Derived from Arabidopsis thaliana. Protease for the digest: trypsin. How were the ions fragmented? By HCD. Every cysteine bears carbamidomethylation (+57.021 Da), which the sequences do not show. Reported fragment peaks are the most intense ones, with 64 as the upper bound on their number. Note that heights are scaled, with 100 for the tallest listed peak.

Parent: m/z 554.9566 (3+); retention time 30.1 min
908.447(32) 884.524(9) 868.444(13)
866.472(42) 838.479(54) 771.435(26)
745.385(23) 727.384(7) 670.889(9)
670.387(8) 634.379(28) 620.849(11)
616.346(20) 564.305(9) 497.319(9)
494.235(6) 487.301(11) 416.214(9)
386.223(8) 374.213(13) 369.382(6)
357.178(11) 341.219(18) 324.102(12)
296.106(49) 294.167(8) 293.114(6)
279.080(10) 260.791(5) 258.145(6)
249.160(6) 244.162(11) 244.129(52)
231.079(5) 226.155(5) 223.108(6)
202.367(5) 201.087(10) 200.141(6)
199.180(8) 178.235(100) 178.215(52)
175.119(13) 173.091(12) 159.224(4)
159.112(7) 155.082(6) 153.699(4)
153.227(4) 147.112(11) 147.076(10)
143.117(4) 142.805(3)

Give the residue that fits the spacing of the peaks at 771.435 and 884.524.
With a residue mass of 113.084, leucine or isoleucine (L/I) matches the gap of 113.089.

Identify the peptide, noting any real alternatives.
* CYVLNELHHRPPK (confidence 0.99)

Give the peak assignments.
y1 = 147.11, y2-H2O = 226.16, y2 = 244.16, y4(2+) = 249.16, a2 = 296.11, b2 = 324.10, y3 = 341.22, LNE internal = 357.18, y6(2+) = 386.22, NELH internal = 494.24, y4 = 497.32, y9(2+) = 564.31, y10(2+) = 620.85, y5 = 634.38, y11(2+) = 670.39, y11(2+)+i = 670.89, y6 = 771.44, y7 = 884.52